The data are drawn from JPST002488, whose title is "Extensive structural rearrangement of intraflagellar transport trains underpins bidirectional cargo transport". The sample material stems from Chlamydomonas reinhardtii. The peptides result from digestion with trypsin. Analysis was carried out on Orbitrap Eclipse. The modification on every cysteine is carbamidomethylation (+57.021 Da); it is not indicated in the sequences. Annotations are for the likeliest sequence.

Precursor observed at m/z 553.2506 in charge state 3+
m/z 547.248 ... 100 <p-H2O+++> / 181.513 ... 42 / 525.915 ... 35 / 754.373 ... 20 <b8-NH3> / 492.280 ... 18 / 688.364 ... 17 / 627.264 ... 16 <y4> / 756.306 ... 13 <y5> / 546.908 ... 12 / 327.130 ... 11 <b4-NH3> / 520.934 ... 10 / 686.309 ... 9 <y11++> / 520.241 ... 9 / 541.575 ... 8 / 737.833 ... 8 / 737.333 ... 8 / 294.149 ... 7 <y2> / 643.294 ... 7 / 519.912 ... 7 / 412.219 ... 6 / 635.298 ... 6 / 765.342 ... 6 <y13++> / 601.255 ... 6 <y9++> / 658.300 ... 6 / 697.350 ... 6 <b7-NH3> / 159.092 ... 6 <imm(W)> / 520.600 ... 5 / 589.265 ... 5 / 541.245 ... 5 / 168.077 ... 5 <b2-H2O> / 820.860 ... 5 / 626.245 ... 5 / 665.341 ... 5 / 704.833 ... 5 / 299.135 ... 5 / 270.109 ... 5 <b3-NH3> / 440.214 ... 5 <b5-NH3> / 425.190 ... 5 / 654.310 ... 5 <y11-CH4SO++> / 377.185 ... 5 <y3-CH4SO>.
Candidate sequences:
#1 QGTGLKEGMEWM(ox)M(ox)K (confidence 85%)
Chemical formula: C69H112N18O23S3; Monoisotopic mass: 1656.7310 Da; Precursor mass error: -0.6 ppm; Share of listed intensity explained: 48%; Bonds covered: 6 of 13; Organism: Chlamydomonas reinhardtii; Order taken from the database: G2-T3, G4-L5, K6-M9, W11-M12, M13-K14